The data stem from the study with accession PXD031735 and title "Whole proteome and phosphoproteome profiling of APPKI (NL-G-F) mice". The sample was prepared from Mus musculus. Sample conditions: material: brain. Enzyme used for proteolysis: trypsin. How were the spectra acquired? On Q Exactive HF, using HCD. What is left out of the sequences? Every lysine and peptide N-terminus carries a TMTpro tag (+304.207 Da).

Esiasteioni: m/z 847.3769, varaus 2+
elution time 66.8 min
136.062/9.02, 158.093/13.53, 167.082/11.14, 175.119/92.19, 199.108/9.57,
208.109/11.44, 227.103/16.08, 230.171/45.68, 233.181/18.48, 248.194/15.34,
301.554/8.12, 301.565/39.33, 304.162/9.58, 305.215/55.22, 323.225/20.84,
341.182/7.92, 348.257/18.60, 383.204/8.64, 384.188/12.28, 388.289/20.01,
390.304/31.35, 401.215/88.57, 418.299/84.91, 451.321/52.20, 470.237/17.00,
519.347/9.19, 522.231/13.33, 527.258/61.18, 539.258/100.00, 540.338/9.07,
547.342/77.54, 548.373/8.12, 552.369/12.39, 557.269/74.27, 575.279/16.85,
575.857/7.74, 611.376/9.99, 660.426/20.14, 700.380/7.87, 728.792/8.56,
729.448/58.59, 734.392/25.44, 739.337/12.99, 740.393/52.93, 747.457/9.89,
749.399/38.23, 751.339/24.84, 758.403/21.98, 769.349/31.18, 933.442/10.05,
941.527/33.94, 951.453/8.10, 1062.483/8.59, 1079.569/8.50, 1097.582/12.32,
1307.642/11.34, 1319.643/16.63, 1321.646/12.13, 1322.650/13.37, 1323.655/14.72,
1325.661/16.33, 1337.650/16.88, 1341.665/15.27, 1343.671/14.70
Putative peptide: LEIS[Phospho]PDSS[Phospho]PER, 98%
Formula: C59[13C]7H111N15[15N]2O30P2
Monoisotopic mass: 1692.7334 Da
Intensity explained: 45%
Protein: Plakophilin-2 (Pkp2, Q9CQ73)
Observed mass: 1692.739 Da
Interpreted peaks: y1-NH3 158.093, y1 175.119, PE-CO internal 199.108, PE internal 227.103, y2 304.162, whole tag 305.215, y3-H2O 383.204, y3-NH3 384.188, a1 390.304, y3 401.215, b1 418.299, y4-H3PO4 470.237, a2 519.347, b2 547.342, y5-H3PO4 557.269, b3 660.426, b4-H3PO4 729.448, y7-H3PO4 769.349, b6-H3PO4 941.527